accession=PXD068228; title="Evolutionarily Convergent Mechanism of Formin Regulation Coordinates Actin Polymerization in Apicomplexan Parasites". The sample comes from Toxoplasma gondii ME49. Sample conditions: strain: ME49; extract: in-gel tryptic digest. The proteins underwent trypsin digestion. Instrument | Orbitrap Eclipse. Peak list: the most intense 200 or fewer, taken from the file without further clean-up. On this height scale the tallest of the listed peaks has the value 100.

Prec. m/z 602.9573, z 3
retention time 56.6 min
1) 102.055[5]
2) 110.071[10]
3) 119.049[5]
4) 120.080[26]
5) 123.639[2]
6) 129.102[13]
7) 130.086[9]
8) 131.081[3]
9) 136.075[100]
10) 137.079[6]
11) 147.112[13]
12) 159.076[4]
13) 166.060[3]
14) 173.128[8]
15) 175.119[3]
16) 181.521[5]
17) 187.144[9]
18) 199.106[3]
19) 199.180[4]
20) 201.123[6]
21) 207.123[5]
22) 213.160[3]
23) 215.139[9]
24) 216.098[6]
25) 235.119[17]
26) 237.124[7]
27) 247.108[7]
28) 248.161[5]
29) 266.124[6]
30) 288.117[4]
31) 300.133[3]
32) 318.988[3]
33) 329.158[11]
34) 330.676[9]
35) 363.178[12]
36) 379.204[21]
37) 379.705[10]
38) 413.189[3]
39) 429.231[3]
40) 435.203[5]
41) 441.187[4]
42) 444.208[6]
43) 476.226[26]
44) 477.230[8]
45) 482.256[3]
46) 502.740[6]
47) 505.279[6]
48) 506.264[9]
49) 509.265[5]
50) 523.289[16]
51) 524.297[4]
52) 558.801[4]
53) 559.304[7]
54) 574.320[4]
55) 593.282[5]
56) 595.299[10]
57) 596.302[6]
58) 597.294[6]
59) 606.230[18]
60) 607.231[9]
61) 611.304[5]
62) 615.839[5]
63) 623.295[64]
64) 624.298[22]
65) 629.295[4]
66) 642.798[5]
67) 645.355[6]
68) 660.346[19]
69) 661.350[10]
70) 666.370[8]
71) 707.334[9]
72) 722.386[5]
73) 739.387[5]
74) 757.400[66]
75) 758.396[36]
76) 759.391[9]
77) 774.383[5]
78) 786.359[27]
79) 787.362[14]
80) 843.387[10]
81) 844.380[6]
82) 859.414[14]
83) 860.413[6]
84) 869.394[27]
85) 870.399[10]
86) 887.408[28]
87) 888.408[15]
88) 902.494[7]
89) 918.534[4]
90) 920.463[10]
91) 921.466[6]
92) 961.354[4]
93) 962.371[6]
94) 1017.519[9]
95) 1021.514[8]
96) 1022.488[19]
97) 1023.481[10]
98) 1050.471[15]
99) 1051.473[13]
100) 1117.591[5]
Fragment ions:
147.11 → y_1
248.16 → y_2
523.29 → y_4
660.35 → y_5
330.68 → y_5 2+
757.40 → y_6
379.20 → y_6 2+
920.46 → y_7
1021.51 → y_8
329.16 → b_3
476.23 → b_4
623.30 → b_5
786.36 → b_6
887.41 → b_7
444.21 → b_7 2+
1050.47 → b_8
642.80 → b_10 2+
129.10 → y_1-H2O
130.09 → y_1-NH3
505.28 → y_4-H2O
506.26 → y_4-NH3
739.39 → y_6-H2O
869.39 → b_7-H2O
435.20 → b_7-H2O 2+
595.30 → a_5
859.41 → a_7
207.12 → PH-CO internal
235.12 → PH internal
266.12 → HQ internal
363.18 → PHQ internal
110.07 → imm(H)
120.08 → imm(F)
136.08 → imm(Y)
137.08 → imm(Y) 13C
379.71 → y_6 2+ 13C
477.23 → b_4 13C
524.30 → y_4 13C
596.30 → a_5 13C
624.30 → b_5 13C
661.35 → y_5 13C
787.36 → b_6 13C
860.41 → a_7 13C
870.40 → b_7-H2O 13C
888.41 → b_7 13C
921.47 → y_7 13C
1051.47 → b_8 13C
What it could be:
#1 RGDFFYTYPHQFTK (secure)
Mods: none; Elemental formula: C87H115N21O22; Theoretical neutral mass: 1805.8526 Da; Matched intensity: 68%; Cleavages seen: 10 of 13; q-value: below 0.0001; Protein match: Alpha-carbonic anhydrase domain-containing protein (TGME49_297070, S8FBC4); Location: 180-193; Precursor neutral mass: 1805.850 Da; Order not fixed by the main ion series: R1-D3, Q11-F12